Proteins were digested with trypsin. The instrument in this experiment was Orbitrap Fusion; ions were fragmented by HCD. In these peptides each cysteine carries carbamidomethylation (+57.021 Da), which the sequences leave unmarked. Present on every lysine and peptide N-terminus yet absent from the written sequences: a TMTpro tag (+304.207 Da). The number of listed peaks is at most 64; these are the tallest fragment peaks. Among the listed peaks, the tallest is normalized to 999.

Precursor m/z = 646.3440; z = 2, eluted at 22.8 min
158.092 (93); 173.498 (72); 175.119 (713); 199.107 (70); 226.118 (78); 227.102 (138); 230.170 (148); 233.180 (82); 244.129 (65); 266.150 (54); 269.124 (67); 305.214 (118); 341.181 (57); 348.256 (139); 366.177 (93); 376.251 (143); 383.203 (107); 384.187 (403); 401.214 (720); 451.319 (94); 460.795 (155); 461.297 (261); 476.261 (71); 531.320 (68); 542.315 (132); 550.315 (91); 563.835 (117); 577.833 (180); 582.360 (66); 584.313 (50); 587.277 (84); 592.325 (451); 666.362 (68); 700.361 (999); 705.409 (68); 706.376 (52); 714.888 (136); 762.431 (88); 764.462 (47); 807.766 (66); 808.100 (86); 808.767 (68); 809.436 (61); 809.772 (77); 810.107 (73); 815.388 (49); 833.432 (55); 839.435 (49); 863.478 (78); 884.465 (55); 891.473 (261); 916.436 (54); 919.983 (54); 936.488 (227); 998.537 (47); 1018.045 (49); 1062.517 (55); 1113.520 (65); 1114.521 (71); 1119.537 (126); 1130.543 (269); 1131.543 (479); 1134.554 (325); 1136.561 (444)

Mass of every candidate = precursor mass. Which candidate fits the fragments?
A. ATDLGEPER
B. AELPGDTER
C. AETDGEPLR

The answer is A, ATDLGEPER. Matched ions (b and y): 11 for A, 3 for B and 3 for C.

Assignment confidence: very strong, 99%
Annotated peaks: 175.119 is y1+ | 401.214 is y3+ | 587.277 is y5+ | 700.361 is y6+ | 815.388 is y7+ | 916.436 is y8+ | 376.251 is b1+ | 592.325 is b3+ | 705.409 is b4+ | 762.431 is b5+ | 891.473 is b6+ | 158.092 is y1-NH3+ | 383.203 is y3-H2O+ | 384.187 is y3-NH3+ | 348.256 is a1+ | 863.478 is a6+ | 199.107 is int EP-CO | 227.102 is int EP | 305.214 is whole tag